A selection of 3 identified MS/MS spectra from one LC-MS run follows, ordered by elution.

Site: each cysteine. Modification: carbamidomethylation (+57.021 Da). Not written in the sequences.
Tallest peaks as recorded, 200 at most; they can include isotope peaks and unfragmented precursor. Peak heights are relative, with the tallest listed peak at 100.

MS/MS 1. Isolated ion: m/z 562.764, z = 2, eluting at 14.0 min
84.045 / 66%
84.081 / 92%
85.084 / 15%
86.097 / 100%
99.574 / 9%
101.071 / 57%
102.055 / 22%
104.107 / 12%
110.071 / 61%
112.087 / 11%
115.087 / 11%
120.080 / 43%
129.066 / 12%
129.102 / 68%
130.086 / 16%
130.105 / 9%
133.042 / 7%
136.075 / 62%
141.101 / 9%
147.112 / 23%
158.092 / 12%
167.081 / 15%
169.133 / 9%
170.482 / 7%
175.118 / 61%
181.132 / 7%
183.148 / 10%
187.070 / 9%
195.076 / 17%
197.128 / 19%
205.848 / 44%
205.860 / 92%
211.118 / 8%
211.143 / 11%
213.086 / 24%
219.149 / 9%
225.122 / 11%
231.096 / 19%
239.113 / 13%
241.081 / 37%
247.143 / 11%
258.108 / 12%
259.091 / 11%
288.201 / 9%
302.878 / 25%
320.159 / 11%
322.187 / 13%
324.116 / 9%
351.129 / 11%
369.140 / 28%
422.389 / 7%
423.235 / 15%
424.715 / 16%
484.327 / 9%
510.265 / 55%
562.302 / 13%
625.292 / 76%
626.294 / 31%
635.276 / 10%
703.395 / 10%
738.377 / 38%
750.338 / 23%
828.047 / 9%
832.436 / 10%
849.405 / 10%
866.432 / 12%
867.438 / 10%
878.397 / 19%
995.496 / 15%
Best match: EEQIN(deam)STFR
ID confidence: 99%
Peak assignments:
- y1, 175.118
- y2, 322.187
- y3, 423.235
- y4, 510.265
- y5, 625.292
- y6, 738.377
- y7, 866.432
- b2, 259.091
- y1-NH3, 158.092
- y7-NH3, 849.405
- y7-H2O(2+), 424.715
- b2-H2O, 241.081
- b3-H2O, 369.140
- a1, 102.055
- a2, 231.096
- immonium E-H2O, 84.045
- immonium L/I, 86.097
- immonium Q, 101.071
- immonium R-NH3, 112.087
- immonium F, 120.080
- y5 13C, 626.294
- y7 13C, 867.438

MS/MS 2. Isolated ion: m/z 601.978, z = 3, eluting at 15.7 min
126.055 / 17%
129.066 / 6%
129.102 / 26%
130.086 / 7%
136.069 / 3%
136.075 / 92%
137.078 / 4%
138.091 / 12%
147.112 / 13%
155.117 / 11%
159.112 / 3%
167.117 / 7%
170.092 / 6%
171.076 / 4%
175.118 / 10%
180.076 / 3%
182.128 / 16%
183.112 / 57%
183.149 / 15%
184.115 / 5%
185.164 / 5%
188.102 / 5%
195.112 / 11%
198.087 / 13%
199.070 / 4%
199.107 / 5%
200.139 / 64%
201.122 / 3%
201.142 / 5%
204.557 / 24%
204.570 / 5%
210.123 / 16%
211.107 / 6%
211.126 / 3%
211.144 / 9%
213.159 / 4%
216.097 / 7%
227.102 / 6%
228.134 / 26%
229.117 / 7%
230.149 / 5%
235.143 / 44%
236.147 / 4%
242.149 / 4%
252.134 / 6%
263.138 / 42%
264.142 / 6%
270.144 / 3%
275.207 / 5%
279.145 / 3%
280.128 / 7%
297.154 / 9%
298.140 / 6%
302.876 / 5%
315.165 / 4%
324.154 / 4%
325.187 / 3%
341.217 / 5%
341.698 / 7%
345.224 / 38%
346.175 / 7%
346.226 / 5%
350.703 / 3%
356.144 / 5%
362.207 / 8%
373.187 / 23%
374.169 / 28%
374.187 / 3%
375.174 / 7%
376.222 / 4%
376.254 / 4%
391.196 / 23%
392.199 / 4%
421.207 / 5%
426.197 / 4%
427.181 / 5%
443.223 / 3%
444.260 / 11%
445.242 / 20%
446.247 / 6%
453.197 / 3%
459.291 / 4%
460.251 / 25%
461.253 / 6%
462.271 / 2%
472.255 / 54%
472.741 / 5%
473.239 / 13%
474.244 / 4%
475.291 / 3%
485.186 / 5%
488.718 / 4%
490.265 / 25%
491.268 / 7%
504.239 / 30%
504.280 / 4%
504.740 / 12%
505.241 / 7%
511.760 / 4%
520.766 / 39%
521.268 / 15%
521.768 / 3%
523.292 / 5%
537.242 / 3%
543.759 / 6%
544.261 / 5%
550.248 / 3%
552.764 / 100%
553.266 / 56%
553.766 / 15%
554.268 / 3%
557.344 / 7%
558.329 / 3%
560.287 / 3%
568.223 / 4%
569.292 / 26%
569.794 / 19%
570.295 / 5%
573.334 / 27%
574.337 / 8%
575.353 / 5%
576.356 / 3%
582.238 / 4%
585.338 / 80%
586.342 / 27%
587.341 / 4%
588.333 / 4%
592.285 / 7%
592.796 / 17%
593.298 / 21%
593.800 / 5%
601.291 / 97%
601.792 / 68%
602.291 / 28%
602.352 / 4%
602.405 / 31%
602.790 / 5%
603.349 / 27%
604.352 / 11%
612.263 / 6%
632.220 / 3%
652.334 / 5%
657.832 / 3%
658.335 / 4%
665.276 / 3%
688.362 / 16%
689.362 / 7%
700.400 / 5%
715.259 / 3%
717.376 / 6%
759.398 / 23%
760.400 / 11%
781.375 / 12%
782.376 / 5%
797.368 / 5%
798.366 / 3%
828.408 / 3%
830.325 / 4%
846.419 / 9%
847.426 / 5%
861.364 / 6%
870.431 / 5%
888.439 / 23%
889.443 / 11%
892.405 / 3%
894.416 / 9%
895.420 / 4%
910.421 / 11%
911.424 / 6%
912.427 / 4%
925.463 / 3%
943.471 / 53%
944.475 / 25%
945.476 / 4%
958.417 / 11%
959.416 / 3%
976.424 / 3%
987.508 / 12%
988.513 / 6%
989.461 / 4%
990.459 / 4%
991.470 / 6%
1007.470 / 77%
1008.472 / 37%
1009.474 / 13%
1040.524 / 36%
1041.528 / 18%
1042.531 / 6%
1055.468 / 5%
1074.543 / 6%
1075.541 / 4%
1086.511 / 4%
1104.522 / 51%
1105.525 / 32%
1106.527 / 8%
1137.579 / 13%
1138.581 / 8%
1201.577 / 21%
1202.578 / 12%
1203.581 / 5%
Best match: QVYVLPPPEEEM(ox)TKK
ID confidence: 99%
Peak assignments:
- y1, 147.112
- y2, 275.207
- y3, 376.254
- y4, 523.292
- y5, 652.334
- y6, 781.375
- y7, 910.421
- y8, 1007.470
- y8(2+), 504.239
- y9, 1104.522
- y9(2+), 552.764
- y10, 1201.577
- y11(2+), 657.832
- b2, 228.134
- b3, 391.196
- b4, 490.265
- b6, 700.400
- y1-H2O, 129.102
- y1-NH3, 130.086
- y4-CH4SO, 459.291
- y5-CH4SO, 588.333
- y6-CH4SO, 717.376
- y7-CH4SO, 846.419
- y7-H2O, 892.405
- y8-CH4SO, 943.471
- y8-H2O, 989.461
- y9-CH4SO, 1040.524
- y9-H2O, 1086.511
- y9-CH4SO(2+), 520.766
- y9-H2O(2+), 543.759
- y10-CH4SO, 1137.579
- y10-H2O(2+), 592.285
- b2-H2O, 210.123
- b2-NH3, 211.107
- b3-H2O, 373.187
- b3-NH3, 374.169
- b4-H2O, 472.255
- b4-NH3, 473.239
- b5-H2O, 585.338
- a2, 200.139
- a4, 462.271
- internal PP-CO, 167.117
- internal LP-CO, 183.149
- internal VL-CO, 185.164
- internal PP, 195.112
- internal PE-CO, 199.107
- internal LP, 211.144
- internal VL, 213.159
- internal PE, 227.102
- internal TK, 230.149
- internal VY-CO, 235.143
- internal VY, 263.138
- internal PPE, 324.154
- internal PEE, 356.144
- internal VYV, 362.207
- internal YVL, 376.222
- internal PPPE, 421.207
- internal PPEE, 453.197
- internal VYVL, 475.291
- internal PEEE, 485.186
- internal PPPEE, 550.248
- internal PPEEE, 582.238
- internal PEEEM(ox), 632.220
- immonium Y, 136.075
- immonium Y 13C, 137.078
- a2 13C, 201.142
- b2-H2O 13C, 211.126
- internal VY-CO 13C, 236.147
- internal VY 13C, 264.142
- b3-H2O 13C, 374.187
- b3-NH3 13C, 375.174
- b3 13C, 392.199
- b4-NH3 13C, 474.244
- b4 13C, 491.268
- y8(2+) 13C, 504.740
- y8(2+) 13C2, 505.241
- y9-CH4SO(2+) 13C, 521.268
- y9-CH4SO(2+) 13C2, 521.768
- y9-H2O(2+) 13C, 544.261
- y9(2+) 13C, 553.266
- y9(2+) 13C2, 553.766
- y9(2+) 13C3, 554.268
- b5-H2O 13C, 586.342
- b5-H2O 13C2, 587.341
- y11(2+) 13C, 658.335
- y6 13C, 782.376
- y7-CH4SO 13C, 847.426
- y7 13C, 911.424
- y7 13C2, 912.427
- y8-CH4SO 13C, 944.475
- y8-CH4SO 13C2, 945.476
- y8-H2O 13C, 990.459
- y8 13C, 1008.472
- y8 13C2, 1009.474
- y9-CH4SO 13C, 1041.528
- y9-CH4SO 13C2, 1042.531
- y9 13C, 1105.525
- y9 13C2, 1106.527
- y10-CH4SO 13C, 1138.581
- y10 13C, 1202.578
- y10 13C2, 1203.581

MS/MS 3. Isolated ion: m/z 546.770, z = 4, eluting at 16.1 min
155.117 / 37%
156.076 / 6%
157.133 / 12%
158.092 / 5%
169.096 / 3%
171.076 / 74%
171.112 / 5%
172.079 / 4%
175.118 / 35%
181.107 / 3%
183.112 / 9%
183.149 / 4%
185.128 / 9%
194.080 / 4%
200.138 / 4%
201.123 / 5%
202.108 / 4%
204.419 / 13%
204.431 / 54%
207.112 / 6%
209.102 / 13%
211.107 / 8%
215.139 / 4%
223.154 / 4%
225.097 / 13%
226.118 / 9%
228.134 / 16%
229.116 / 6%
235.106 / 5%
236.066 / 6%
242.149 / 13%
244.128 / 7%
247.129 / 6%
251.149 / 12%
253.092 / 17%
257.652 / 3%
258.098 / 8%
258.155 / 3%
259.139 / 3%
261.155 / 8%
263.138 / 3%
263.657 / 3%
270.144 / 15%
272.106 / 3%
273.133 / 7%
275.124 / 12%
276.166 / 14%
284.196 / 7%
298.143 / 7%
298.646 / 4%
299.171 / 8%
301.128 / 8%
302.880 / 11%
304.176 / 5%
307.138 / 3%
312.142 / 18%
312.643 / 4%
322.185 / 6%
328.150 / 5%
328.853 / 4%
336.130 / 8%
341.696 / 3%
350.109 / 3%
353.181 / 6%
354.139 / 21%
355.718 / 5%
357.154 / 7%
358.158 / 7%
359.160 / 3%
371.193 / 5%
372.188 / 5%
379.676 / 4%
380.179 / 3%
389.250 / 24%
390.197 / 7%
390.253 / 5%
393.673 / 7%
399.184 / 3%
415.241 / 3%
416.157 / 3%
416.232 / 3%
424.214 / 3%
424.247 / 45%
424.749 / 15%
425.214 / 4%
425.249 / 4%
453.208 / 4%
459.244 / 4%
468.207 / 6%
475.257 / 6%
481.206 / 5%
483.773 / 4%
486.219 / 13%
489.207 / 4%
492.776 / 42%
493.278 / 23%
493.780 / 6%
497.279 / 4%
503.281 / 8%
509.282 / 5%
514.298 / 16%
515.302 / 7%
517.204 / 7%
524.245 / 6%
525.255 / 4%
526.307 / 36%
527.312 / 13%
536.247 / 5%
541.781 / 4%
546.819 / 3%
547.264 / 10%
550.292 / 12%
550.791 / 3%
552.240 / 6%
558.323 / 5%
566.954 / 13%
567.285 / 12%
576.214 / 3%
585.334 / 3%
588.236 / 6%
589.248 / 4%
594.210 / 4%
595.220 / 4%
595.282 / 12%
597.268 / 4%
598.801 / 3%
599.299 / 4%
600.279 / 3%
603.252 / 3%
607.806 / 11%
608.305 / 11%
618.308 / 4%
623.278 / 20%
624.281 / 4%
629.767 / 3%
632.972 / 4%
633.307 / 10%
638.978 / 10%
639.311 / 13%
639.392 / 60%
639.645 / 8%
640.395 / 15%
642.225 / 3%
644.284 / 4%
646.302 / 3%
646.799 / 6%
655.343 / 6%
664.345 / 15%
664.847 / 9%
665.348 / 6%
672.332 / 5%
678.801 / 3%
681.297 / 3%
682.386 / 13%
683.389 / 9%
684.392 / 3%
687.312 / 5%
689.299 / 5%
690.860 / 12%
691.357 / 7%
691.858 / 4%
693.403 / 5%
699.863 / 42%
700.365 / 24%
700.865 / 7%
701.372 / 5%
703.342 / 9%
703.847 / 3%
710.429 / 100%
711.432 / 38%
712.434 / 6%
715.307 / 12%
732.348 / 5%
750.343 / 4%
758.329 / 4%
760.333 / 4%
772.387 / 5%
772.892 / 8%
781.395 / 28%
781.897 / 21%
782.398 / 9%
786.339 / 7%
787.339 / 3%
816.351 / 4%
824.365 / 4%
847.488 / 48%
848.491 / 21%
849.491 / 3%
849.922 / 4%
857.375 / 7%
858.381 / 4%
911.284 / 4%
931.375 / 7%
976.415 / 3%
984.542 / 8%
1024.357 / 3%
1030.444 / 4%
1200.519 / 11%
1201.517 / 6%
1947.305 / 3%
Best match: (+26)-SGVTDHYALDDHHALHLTR
ID confidence: 85%
Peak assignments:
- y1, 175.118
- y2, 276.166
- y3, 389.250
- y4, 526.307
- y4(2+), 263.657
- y5, 639.392
- y6, 710.429
- y6(2+), 355.718
- y7, 847.488
- y7(2+), 424.247
- y8, 984.542
- y8(2+), 492.776
- y8(3+), 328.853
- y9(2+), 550.292
- y10(2+), 607.806
- y11(2+), 664.345
- y12(2+), 699.863
- y13(2+), 781.395
- y14(2+), 849.922
- y14(3+), 566.954
- y16(3+), 638.978
- b2, 171.076
- b3, 270.144
- b4, 371.193
- b5, 486.219
- b6, 623.278
- b6(2+), 312.142
- b7, 786.339
- b7(2+), 393.673
- b8, 857.375
- b11, 1200.519
- y1-NH3, 158.092
- y2-H2O, 258.155
- y2-NH3, 259.139
- y4-NH3, 509.282
- y6-NH3, 693.403
- y7-H2O(2+), 415.241
- y8-H2O(2+), 483.773
- y9-NH3(2+), 541.781
- y10-H2O(2+), 598.801
- y11-H2O(2+), 655.343
- y12-H2O(2+), 690.860
- y13-H2O(2+), 772.387
- b4-H2O, 353.181
- b5-H2O, 468.207
- a3, 242.149
- a6, 595.282
- internal AL-CO, 157.133
- internal HA-CO, 181.107
- internal VT-H2O, 183.112
- internal AL, 185.128
- internal VT, 201.123
- internal YA-CO, 207.112
- internal HA, 209.102
- internal LT, 215.139
- internal LH-CO, 223.154
- internal DH-CO, 225.097
- internal LD, 229.116
- internal YA, 235.106
- internal HH-CO, 247.129
- internal LH, 251.149
- internal DH, 253.092
- internal HY-CO, 273.133
- internal HH, 275.124
- internal HY, 301.128
- internal HAL, 322.185
- internal TDH-H2O, 336.130
- internal TDH, 354.139
- internal DHY, 416.157
- internal VTDH, 453.208
- internal HHAL, 459.244
- internal LDDH, 481.206
- internal TDHY, 517.204
- b2 13C, 172.079
- b6(2+) 13C, 312.643
- y3 13C, 390.253
- y7(2+) 13C, 424.749
- y7(2+) 13C2, 425.249
- y8(2+) 13C, 493.278
- y8(2+) 13C2, 493.780
- y4 13C, 527.312
- y9(2+) 13C, 550.791
- y14(3+) 13C, 567.285
- y10-H2O(2+) 13C, 599.299
- y10(2+) 13C, 608.305
- b6 13C, 624.281
- y16(3+) 13C, 639.311
- y16(3+) 13C2, 639.645
- y5 13C, 640.395
- y11(2+) 13C, 664.847
- y11(2+) 13C2, 665.348
- y12-H2O(2+) 13C, 691.357
- y12-H2O(2+) 13C2, 691.858
- y12(2+) 13C, 700.365
- y12(2+) 13C2, 700.865
- y12(2+) 13C3, 701.372
- y6 13C, 711.432
- y6 13C2, 712.434
- y13-H2O(2+) 13C, 772.892
- y13(2+) 13C, 781.897
- y13(2+) 13C2, 782.398
- b7 13C, 787.339
- y7 13C, 848.491
- y7 13C2, 849.491
- b8 13C, 858.381
- b11 13C, 1201.517

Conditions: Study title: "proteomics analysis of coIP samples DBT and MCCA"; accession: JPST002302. The sample under study is from Mus musculus. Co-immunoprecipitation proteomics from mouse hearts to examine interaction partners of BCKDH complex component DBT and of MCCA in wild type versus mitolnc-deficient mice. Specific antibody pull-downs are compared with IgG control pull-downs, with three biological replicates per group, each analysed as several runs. The sample: treatment: anti-MCCA antibody pull-down. For digestion, trypsin was used. Tandem mass spectra were obtained on Q Exactive by means of HCD fragmentation.